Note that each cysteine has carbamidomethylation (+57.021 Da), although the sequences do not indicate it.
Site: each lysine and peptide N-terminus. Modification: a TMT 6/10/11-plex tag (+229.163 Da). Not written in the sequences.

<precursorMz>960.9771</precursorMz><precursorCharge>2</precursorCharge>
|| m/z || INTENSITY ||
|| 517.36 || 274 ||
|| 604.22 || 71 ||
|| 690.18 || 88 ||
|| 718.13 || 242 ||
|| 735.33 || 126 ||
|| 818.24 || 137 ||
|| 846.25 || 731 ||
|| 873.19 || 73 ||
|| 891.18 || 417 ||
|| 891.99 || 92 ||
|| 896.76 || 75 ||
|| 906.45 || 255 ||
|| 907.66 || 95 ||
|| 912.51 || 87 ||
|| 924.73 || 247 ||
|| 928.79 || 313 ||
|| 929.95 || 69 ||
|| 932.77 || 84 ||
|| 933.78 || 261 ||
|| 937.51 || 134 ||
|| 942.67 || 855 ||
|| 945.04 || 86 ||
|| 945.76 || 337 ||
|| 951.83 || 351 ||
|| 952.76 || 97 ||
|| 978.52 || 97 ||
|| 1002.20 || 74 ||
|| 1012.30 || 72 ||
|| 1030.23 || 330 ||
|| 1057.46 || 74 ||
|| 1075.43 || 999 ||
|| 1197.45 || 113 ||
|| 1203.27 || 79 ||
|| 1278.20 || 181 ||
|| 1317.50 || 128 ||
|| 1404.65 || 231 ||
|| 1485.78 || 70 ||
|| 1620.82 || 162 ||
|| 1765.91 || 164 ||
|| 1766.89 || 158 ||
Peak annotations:
* 517.36 = b3
* 604.22 = b4
* 690.18 = a5
* 718.13 = b5
* 818.24 = a6
* 846.25 = b6
* 873.19 = y9-H2O
* 891.18 = y9
* 891.99 = y9 13C
* 951.83 = prec-H2O^2
* 978.52 = y10
* 1002.20 = a8
* 1012.30 = b8-H2O
* 1030.23 = b8
* 1057.46 = y11-H2O
* 1075.43 = y11
* 1203.27 = y12
* 1317.50 = y13
* 1404.65 = y14
* 1485.78 = b13
* 1620.82 = y16
Best hit: ASESNQPSPGSTLSSSR
Probability correct: 99%
Modifications: only the fixed ones
Calculated monoisotopic mass: 1919.9388 Da
Precursor error: +0.5 ppm
Bonds covered: 8 of 16
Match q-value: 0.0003
Protein: Nuclear receptor subfamily 6 group A member 1 (NR6A1, Q15406)
Protein positions: 184-200
Measured neutral mass: 1919.940 Da
Residues the ladder does not order: S2-E3, P9-L13, S14-R17

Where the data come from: Taxonomy: Homo sapiens. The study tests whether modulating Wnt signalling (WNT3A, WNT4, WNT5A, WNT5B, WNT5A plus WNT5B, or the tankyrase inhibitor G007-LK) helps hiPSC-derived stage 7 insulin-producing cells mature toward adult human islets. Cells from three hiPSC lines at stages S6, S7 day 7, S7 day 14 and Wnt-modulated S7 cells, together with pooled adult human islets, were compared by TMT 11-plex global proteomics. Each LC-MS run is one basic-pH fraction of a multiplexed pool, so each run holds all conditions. Peptides were generated by digestion with trypsin. Instrument used: Orbitrap Fusion. Fragmentation used: CID. MS2 resolution: low (0.5 m/z tolerance).